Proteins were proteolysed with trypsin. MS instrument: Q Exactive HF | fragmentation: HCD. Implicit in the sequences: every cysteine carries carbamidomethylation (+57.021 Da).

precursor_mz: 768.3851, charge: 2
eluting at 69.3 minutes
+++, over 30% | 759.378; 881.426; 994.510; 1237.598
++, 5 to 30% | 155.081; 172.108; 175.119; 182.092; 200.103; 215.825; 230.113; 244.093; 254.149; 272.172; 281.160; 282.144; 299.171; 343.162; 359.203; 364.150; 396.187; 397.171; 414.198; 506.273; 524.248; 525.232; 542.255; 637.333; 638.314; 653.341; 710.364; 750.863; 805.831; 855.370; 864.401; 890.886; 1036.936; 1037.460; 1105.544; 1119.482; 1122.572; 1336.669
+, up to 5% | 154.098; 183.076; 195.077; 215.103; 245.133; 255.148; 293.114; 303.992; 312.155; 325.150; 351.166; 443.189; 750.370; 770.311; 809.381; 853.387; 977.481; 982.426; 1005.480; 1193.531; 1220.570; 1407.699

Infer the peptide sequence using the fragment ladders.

Precursor neutral mass is 1534.756 Da (m/z 768.3851, charge state 2+).

y series | from C-terminus | start H2O + H+ (19.018):
y1 175.119: +156.101 = R
y2 272.172: +97.053 = P
y3 359.203: +87.031 = S
y4 506.273: +147.070 = F
y5 653.341: +147.068 = F
y6 710.364: +57.023 = G
y8 881.426: +171.062 = a gap that fits G + N (order open)
y9 994.510: +113.084 = L/I
y10 1122.572: +128.062 = Q
y11 1237.598: +115.026 = D
y12 1336.669: +99.071 = V
y13 1407.699: +71.030 = A
Remaining mass between the last y ion and MH+: 128.06 = Q

b ions: N-terminus first, starting mass one proton (1.007):
b2 200.103: +199.096 = a gap that fits A + Q (order open)
b3 299.171: +99.068 = V
b4 414.198: +115.027 = D
b5 542.255: +128.057 = Q

These singly charged ions give only part of the sequence: QAVDQL[171.062]GFFSPR. Each L may be isoleucine.

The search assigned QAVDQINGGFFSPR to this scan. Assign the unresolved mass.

Gap 171.062 -> NG (171.064)
Total: 1534.753 Da calculated, 1534.756 Da from the precursor.

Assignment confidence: very strong
Fragment assignments:
* 172.108 = a2
* 175.119 = y1
* 182.092 = b2-H2O
* 183.076 = b2-NH3
* 200.103 = b2
* 215.103 = internal VD
* 244.093 = internal DQ
* 255.148 = y2-NH3
* 272.172 = y2
* 281.160 = b3-H2O
* 282.144 = b3-NH3
* 299.171 = b3
* 343.162 = internal VDQ
* 359.203 = y3
* 396.187 = b4-H2O
* 397.171 = b4-NH3
* 414.198 = b4
* 506.273 = y4
* 524.248 = b5-H2O
* 525.232 = b5-NH3
* 542.255 = b5
* 637.333 = b6-H2O
* 638.314 = b6-NH3
* 653.341 = y5
* 710.364 = y6
* 759.378 = p-H2O++
* 809.381 = b8-NH3
* 864.401 = y8-NH3
* 881.426 = y8
* 977.481 = y9-NH3
* 994.510 = y9
* 1105.544 = y10-NH3
* 1122.572 = y10
* 1220.570 = y11-NH3
* 1237.598 = y11
* 1336.669 = y12
* 1407.699 = y13